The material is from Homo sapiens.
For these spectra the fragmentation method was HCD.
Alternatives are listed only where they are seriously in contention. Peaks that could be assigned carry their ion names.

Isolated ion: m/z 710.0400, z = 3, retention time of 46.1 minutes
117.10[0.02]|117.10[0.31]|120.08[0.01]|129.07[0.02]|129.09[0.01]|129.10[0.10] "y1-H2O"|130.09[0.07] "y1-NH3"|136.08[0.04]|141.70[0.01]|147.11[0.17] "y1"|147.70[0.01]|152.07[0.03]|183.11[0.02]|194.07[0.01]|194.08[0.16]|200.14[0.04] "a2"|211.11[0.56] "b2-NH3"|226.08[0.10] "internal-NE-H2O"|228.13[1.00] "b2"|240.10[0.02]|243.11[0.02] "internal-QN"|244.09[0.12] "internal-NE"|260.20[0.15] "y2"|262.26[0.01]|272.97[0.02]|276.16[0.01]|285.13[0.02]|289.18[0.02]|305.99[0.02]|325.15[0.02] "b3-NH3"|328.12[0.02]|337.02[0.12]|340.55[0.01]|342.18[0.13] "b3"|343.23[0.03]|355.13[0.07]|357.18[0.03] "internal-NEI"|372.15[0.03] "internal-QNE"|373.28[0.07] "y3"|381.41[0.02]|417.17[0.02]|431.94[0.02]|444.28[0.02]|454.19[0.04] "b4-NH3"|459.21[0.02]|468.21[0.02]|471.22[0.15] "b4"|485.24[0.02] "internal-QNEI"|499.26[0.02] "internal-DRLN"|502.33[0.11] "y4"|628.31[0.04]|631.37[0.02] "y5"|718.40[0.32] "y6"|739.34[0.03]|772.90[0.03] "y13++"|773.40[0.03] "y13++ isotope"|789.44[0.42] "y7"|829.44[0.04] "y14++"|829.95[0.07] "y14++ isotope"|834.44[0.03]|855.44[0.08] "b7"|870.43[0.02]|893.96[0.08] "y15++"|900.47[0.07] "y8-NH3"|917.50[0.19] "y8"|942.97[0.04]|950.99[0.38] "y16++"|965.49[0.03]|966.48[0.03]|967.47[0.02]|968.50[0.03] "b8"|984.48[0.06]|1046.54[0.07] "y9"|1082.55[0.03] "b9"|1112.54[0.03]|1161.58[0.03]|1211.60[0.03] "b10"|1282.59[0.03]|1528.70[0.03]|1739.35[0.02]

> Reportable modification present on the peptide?
No reportable modification.

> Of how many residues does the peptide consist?
A total of 18 residues.

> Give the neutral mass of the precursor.
2127.098 Da, which is the difference m/z − 1.00728 multiplied by 3.

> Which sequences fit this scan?
VQNEIDRLNEQASEEILK
Assignment confidence: 0.90

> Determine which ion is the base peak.
For m/z 228.13, the assignment is b2: the first 2 residues (VQ), charge 1+.

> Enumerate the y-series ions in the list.
y1, y2, y3, y4, y5, y6, y7, y8, y9, y13, y14, y15 and y16.

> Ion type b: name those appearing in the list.
b2, b3, b4, b7, b8, b9 and b10.

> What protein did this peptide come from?
Protein SET (SET, Q01105), residues 51 to 68.